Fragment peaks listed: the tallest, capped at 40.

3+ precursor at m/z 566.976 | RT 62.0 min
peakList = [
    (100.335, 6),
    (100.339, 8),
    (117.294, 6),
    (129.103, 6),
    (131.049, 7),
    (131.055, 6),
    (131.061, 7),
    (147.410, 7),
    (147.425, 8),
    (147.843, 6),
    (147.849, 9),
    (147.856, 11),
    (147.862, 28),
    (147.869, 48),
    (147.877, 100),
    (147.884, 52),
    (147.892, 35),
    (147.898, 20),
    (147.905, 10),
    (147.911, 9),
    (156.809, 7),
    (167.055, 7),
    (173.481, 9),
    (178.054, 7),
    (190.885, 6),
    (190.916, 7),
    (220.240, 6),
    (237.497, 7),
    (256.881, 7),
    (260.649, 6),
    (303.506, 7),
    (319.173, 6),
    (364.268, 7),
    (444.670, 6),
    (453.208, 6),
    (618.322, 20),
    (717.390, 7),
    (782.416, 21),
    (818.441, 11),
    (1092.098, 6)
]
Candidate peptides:
* TLRPGQEVTVDAISGR (prob. 0.90)
Modified residues: none
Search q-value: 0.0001
Species: Nitratidesulfovibrio vulgaris
Precursor neutral mass: 1697.906 Da
Order taken from the database: T1-E7, D11-I13, S14-R16
Labelled peaks:
782.42: b7
618.32: y6
818.44: y8
717.39: y7
319.17: y3

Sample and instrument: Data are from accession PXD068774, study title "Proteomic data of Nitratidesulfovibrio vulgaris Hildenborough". Sample source (organism): Nitratidesulfovibrio vulgaris str. Hildenborough. Digestion of the proteins employed trypsin. Which instrument and fragmentation? Orbitrap Fusion and HCD.